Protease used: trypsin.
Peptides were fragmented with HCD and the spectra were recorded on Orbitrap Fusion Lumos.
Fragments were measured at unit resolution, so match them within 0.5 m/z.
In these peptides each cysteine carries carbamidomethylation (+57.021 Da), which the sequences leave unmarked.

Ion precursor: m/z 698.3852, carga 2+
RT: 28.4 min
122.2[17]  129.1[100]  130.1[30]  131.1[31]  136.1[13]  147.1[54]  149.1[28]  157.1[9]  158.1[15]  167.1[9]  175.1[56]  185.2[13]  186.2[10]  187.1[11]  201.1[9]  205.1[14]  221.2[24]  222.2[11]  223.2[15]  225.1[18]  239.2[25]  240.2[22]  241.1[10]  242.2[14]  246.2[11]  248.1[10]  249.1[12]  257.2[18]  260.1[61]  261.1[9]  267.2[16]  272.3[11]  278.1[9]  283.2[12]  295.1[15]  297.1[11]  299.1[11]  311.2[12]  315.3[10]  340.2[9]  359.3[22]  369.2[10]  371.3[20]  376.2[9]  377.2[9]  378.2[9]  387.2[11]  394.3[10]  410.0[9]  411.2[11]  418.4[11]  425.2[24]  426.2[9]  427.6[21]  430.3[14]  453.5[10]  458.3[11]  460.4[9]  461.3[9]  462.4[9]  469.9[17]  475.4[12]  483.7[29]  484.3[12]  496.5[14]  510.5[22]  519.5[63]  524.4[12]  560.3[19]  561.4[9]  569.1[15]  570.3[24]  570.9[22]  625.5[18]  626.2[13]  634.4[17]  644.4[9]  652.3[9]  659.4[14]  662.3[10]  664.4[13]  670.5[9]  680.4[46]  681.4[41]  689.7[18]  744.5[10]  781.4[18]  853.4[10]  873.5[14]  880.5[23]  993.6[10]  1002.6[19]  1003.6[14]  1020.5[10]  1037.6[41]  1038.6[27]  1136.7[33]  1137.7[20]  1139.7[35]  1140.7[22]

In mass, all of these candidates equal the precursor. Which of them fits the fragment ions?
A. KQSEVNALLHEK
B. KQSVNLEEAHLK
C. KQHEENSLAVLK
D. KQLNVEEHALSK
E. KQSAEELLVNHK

Best fit: C

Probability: 99%
Assignments: 147.1 -> y1 +K | 260.1 -> y2 +L | 359.3 -> y3 +V | 430.3 -> y4 +A | 744.5 -> y7 +NSL | 873.5 -> y8 +E | 1002.6 -> y9 +E | 1139.7 -> y10 +H | 257.2 -> b2 +KQ | 394.3 -> b3 +H | 652.3 -> b5 +EE | 853.4 -> b7 +NS | 1037.6 -> b9 +LA | 519.5 -> b9 2+ | 1136.7 -> b10 +V | 129.1 -> y1-H2O | 239.2 -> b2-H2O | 376.2 -> b3-H2O | 377.2 -> b3-NH3 | 1020.5 -> b9-NH3 | 634.4 -> b5-H2O or y11 2+ | 689.7 -> precursor-H2O 2+ | 1003.6 -> y9 13C | 1038.6 -> b9 13C | 1137.7 -> b10 13C | 1140.7 -> y10 13C